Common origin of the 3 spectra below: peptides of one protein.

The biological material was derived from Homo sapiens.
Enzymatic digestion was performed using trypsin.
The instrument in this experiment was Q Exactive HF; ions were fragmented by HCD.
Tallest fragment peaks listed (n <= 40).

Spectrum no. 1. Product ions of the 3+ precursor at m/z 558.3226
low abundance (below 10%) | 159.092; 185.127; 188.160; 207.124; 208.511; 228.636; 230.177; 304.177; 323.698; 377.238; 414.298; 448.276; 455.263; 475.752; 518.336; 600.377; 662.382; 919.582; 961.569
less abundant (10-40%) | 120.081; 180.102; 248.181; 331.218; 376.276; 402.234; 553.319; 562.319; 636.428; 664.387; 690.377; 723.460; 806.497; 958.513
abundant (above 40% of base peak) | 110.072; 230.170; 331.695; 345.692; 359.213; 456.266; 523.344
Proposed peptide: (tmt)-EPPHLM(ox)SIFK(tmt), confident, 99%
Ion assignments: H immonium = 110.072 | F immonium = 120.081 | intact tag = 230.170 | a1 = 331.218 | b4²⁺ = 345.692 | b1 = 359.213 | y1 = 376.276 | b5²⁺ = 402.234 | b2 = 456.266 | b6²⁺ = 475.752 | y2 = 523.344 | b3 = 553.319 | y3 = 636.428 | a4 = 662.382 | b4 = 690.377 | y4 = 723.460 | y5-CH4SO = 806.497 | y6-CH4SO = 919.582

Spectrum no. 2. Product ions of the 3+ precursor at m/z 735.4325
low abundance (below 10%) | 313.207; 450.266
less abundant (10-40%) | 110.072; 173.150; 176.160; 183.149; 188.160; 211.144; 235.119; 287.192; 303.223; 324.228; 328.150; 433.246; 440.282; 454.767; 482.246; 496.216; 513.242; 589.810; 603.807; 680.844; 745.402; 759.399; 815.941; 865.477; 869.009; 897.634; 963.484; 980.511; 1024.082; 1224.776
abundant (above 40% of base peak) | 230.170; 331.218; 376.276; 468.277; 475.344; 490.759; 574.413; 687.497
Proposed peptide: (tmt)-THPSGRDPETPIIVVK(tmt), confident, 99%
Ion assignments: H immonium = 110.072 | internal PI-CO = 183.149 | internal PI = 211.144 | intact tag = 230.170 | internal HP = 235.119 | a1 = 303.223 | internal PII = 324.228 | internal PET = 328.150 | b1 = 331.218 | y1 = 376.276 | b6²⁺ = 433.246 | a2 = 440.282 | b2-H2O = 450.266 | b2 = 468.277 | y2 = 475.344 | b7-NH3²⁺ = 482.246 | b7²⁺ = 490.759 | internal PSGRD = 513.242 | y3 = 574.413 | b9²⁺ = 603.807 | y4 = 687.497 | b12²⁺ = 759.399 | b13²⁺ = 815.941 | b6 = 865.477 | y14²⁺ = 869.009 | y6 = 897.634 | b7-NH3 = 963.484 | b7 = 980.511 | y9 = 1224.776

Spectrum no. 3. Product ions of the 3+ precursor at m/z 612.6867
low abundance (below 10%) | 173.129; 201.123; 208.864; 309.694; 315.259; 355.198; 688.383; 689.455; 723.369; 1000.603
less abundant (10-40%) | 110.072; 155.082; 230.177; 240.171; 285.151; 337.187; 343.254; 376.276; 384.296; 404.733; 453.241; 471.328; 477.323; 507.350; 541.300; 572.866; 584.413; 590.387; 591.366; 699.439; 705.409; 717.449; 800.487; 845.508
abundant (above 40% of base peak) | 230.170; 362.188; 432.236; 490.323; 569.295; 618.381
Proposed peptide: (tmt)-LFQVQGTGANNTK(tmt), confident, 99%
Ion assignments: intact tag = 230.170 | a1 = 315.259 | b1 = 343.254 | y1 = 376.276 | y2 = 477.323 | b2 = 490.323 | a3 = 590.387 | y3 = 591.366 | b3 = 618.381 | y4-NH3 = 688.383 | a4 = 689.455 | b4-H2O = 699.439 | y4 = 705.409 | b4 = 717.449 | b5 = 845.508

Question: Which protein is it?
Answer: Villin-1 (VIL1, P09327).

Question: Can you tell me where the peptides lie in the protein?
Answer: EPPHLMSIFK (484-493), LFQVQGTGANNTK (517-529), THPSGRDPETPIIVVK (684-699).

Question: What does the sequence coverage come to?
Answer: That is 39 of 827 residues, so 5%.